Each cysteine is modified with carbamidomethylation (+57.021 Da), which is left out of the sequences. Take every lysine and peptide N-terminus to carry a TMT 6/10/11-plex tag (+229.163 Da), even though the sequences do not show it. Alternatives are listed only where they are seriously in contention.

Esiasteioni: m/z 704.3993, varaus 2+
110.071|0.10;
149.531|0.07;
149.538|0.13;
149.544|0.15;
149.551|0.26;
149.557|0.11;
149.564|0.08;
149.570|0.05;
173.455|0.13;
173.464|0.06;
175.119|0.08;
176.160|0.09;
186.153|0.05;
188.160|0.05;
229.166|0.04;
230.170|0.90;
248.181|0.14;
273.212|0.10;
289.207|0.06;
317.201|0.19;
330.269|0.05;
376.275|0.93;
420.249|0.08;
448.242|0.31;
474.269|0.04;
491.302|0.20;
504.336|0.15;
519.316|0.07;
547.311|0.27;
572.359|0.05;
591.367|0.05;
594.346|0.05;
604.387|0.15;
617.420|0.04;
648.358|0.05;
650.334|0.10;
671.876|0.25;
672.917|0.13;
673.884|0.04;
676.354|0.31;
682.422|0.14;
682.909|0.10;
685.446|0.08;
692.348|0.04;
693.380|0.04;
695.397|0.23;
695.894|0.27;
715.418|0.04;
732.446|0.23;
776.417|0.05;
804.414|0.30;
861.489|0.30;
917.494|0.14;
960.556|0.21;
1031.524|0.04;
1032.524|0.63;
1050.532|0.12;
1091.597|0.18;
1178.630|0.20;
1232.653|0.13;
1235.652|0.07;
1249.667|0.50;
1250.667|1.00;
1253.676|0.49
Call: SMVEQLDK
Confidence in the match: 99%
Modified residues: only the fixed ones
Neutral mass: 1406.784 Da
Annotation: 376.275: y1, 491.302: y2, 604.387: y3, 732.446: y4, 861.489: y5, 960.556: y6, 1091.597: y7, 317.201: b1, 448.242: b2, 547.311: b3, 676.354: b4, 804.414: b5, 917.494: b6, 1032.524: b7, 715.418: y4-NH3, 289.207: a1, 420.249: a2, 519.316: a3, 648.358: a4, 776.417: a5, 695.397: precursor-H2O^2+, 230.170: tag ion, 695.894: precursor-H2O^2+ M+1

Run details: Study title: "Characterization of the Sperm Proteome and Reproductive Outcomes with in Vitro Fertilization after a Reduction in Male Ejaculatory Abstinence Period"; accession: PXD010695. Sampled organism(s): Homo sapiens. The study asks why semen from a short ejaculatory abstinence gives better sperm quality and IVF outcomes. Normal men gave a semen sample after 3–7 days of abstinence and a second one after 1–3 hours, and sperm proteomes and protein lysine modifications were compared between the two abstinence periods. Experimental condition: material: sperm from semen; clinical group: normal. The sample was digested using trypsin. The measurements used Orbitrap Fusion as the mass spectrometer and HCD for fragmentation.